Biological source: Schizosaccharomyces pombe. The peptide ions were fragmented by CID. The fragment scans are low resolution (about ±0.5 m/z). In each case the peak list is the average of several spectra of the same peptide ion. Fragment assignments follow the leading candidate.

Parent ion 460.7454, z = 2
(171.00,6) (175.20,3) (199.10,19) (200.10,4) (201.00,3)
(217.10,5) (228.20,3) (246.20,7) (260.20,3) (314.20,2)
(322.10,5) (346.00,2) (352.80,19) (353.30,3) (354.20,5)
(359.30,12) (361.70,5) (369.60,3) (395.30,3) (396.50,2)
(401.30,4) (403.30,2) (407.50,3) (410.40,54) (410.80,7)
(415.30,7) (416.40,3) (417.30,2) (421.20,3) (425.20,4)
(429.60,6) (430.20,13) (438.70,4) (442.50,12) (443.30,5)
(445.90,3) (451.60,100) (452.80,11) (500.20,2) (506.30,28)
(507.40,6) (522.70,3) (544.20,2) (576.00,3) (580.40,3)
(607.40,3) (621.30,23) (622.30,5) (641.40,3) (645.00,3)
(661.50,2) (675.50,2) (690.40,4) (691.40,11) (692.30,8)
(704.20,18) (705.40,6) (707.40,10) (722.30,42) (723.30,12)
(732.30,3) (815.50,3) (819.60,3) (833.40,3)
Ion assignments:
175.20: y1
246.20: y2
359.30: y3
506.30: y4
621.30: y5
722.30: y6
410.40: y7^2
199.10: b2
415.30: b4
352.80: y6-H2O^2
544.20: b5-H2O
451.60: prec-H2O^2
416.40: b4 isotope
507.40: y4 isotope
622.30: y5 isotope
723.30: y6 isotope
Match: TPTDFLAR - 99%
Modifications: none; Calculated monoisotopic mass: 919.4763 Da; Matched intensity: 60%; Backbone bonds with an ion: 7 of 7; Order not fixed by the main ion series: none